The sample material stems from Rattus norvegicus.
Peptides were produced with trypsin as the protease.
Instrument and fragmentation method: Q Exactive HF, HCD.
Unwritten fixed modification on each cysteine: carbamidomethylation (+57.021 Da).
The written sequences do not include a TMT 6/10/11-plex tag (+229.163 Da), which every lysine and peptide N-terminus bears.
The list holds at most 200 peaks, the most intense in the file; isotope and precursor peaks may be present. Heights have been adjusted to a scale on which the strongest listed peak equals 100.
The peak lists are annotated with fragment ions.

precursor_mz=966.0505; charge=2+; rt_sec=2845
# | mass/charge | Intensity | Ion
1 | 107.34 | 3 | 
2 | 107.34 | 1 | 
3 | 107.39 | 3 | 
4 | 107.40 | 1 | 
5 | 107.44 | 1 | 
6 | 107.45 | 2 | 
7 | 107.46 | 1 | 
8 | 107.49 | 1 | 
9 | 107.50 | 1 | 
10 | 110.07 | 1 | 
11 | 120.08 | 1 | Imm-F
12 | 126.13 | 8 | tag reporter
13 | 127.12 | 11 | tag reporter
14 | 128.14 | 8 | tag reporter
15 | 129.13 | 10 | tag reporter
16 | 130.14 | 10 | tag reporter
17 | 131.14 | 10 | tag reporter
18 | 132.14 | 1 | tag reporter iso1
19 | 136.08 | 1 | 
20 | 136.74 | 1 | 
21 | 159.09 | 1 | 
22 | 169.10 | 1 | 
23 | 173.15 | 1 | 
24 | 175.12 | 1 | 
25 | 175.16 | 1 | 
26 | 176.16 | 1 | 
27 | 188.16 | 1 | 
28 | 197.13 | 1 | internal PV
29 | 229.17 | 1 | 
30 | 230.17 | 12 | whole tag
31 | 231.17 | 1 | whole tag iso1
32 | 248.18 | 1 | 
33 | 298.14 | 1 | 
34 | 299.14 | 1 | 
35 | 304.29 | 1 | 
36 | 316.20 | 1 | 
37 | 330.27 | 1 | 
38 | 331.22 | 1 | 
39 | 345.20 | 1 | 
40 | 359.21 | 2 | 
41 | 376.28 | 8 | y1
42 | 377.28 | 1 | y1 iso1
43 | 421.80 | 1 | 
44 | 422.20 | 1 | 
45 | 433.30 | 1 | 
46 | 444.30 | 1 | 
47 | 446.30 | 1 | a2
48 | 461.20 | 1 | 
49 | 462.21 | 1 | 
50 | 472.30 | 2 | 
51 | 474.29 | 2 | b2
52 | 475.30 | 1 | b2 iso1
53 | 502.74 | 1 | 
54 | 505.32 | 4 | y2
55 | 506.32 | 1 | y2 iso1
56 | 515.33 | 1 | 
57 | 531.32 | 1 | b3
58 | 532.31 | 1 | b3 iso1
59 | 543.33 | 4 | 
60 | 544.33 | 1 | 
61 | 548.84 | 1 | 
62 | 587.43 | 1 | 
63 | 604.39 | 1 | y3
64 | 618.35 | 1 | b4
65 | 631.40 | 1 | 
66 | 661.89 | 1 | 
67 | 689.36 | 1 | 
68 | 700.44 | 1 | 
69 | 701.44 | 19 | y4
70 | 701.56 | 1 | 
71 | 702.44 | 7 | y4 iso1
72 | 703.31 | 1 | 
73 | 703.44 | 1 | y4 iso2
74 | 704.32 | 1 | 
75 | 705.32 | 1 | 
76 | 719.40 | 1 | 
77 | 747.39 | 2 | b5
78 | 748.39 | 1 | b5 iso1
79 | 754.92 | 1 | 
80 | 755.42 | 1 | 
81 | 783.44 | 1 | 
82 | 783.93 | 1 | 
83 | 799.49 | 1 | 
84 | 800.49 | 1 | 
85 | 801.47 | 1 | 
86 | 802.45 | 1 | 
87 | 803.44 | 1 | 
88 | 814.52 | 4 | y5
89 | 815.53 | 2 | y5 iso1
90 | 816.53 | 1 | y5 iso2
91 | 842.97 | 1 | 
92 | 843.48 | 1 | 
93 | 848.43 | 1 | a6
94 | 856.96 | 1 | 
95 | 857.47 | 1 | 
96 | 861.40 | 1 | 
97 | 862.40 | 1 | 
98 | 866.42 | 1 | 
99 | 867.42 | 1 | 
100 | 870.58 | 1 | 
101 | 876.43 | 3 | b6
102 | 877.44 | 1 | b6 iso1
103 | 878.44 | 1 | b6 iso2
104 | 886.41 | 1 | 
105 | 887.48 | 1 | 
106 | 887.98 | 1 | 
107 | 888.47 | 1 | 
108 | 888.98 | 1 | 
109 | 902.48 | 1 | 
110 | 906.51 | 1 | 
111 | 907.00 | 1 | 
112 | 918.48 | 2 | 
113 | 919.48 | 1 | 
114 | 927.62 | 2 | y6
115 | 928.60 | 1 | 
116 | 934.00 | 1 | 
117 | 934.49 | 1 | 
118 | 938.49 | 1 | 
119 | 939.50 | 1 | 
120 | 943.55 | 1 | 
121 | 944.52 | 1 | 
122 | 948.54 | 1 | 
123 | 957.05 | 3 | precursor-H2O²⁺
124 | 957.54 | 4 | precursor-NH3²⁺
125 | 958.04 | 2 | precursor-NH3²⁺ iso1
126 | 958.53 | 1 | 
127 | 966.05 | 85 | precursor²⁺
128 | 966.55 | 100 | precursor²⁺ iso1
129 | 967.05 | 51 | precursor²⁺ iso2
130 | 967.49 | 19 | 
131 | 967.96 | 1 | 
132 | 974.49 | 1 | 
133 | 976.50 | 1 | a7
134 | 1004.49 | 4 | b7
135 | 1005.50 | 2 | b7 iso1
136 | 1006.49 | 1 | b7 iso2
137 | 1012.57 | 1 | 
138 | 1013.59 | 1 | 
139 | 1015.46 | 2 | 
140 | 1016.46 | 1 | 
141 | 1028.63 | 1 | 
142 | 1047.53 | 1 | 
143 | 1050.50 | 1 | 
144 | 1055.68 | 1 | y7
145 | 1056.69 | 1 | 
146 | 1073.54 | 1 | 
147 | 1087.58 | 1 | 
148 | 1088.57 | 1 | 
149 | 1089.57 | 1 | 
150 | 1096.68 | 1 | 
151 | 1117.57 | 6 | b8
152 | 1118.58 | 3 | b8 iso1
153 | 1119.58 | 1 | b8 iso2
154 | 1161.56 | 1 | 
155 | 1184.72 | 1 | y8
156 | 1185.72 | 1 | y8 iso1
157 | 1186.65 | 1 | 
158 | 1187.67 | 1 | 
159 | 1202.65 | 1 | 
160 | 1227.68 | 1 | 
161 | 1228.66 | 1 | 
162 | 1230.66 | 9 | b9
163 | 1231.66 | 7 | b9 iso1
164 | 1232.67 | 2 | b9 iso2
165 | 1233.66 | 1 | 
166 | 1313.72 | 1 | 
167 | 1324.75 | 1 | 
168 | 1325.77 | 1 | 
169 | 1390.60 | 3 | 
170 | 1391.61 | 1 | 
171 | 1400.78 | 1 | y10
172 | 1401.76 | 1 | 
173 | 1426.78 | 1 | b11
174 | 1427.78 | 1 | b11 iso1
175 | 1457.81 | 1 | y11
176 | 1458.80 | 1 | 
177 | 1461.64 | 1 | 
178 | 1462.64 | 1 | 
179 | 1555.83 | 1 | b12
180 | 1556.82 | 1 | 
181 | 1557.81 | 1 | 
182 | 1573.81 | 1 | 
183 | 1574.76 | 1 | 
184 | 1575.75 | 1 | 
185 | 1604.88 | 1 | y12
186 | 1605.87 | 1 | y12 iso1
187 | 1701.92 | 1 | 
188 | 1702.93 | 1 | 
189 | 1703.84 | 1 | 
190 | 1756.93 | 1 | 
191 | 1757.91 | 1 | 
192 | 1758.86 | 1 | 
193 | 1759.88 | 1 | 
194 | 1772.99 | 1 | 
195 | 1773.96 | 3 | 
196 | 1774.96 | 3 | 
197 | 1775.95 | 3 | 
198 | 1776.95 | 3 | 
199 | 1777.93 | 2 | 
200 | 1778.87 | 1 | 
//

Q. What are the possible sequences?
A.
* PFGSEEQLLPVEK (confident)

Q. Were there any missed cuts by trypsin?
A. None present.

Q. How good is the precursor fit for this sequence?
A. theoretical_mz=966.0481; error=+2.4 ppm.